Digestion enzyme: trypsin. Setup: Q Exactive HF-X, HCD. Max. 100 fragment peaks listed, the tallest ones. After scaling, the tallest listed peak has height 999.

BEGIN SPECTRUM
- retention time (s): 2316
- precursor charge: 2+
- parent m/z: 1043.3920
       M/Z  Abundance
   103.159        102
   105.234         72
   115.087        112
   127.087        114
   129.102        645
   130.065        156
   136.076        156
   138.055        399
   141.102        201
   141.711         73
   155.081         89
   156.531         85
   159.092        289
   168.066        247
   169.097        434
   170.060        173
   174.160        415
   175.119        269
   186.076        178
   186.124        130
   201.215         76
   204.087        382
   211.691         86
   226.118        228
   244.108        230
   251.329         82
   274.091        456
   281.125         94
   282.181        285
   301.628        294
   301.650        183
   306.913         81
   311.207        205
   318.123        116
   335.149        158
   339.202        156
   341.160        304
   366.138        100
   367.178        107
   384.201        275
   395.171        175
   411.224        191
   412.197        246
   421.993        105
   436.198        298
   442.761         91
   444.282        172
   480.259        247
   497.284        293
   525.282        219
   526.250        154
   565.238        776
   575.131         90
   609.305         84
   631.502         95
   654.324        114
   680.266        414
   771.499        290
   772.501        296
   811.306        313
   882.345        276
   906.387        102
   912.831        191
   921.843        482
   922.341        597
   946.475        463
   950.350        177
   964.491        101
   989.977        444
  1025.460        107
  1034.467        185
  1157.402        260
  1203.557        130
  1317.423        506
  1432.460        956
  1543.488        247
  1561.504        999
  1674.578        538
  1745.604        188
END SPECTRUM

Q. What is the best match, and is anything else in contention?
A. {"WGPALEDC[Carbamidomethyl]DC[Carbamidomethyl]AMDETC[Carbamidomethyl]R": 0.99}

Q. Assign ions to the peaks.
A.
ion	m/z
y1	175.119
y2	335.149
y3	436.198
y4	565.238
y5	680.266
y6	811.306
y7	882.345
y9	1157.402
y10	1317.423
y11	1432.460
y12	1561.504
y13	1674.578
y15++	921.843
y16++	950.350
b2	244.108
b3	341.160
b4	412.197
b5	525.282
b6	654.324
y2-NH3	318.123
y12-H2O	1543.488
y15-H2O++	912.831
a4	384.201
a5	497.284
int(GP-CO)	127.087
int(PA-CO)	141.102
int(GP)	155.081
int(PA)	169.097
int(GPA)	226.118
int(PAL)	282.181
int(GPAL)	339.202
int(PALE)	411.224
int(PALED)	526.250
imm. W	159.092
y15++ 13C	922.341

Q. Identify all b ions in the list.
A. b2, b3, b4, b5 and b6.

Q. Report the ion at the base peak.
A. The m/z 1561.504 peak is y12, meaning the last 12 residues (EDCDCAMDETCR), charge 1+.

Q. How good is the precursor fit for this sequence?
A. Using the theoretical m/z of 1043.3921, one obtains an error of -0.1 ppm.